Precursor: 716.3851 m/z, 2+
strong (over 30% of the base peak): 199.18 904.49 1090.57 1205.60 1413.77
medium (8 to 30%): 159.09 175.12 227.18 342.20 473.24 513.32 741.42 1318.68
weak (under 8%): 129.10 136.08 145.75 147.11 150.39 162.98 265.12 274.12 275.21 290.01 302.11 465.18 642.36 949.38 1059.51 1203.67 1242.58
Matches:
1) ILDWYVEHTKK | very high, 99%
Formula: C68H102N16O18; Calculated monoisotopic mass: 1430.7558 Da; Precursor error: -0.1 ppm; Share of listed intensity explained: 75%; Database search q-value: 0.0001; Residues the ladder does not order: H8-T9
Ion assignments:
1205.60	y9
904.49	y7
199.18	a2
1090.57	y8
342.20	b3
741.42	y6
513.32	y4
1318.68	y10
227.18	b2
159.09	imm. W
642.36	y5
275.21	y2
465.18	int(DWY)
129.10	y1-H2O
136.08	imm. Y
147.11	y1

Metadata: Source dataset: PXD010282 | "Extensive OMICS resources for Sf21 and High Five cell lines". The study covers Spodoptera frugiperda and Trichoplusia ni. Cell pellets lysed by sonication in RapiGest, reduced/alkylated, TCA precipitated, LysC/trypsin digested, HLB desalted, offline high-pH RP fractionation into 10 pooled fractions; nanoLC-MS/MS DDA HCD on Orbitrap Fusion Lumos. Sample conditions: strain: High Five; material: cells; extract: tryptic peptides, high pH reversed-phase prefractionated; method: MaxQuant Andromeda peak list, HCD FTMS. The enzyme used for digestion was trypsin. These are deconvoluted peaks, so an ion of higher charge, the precursor included, can appear at its 1+ m/z.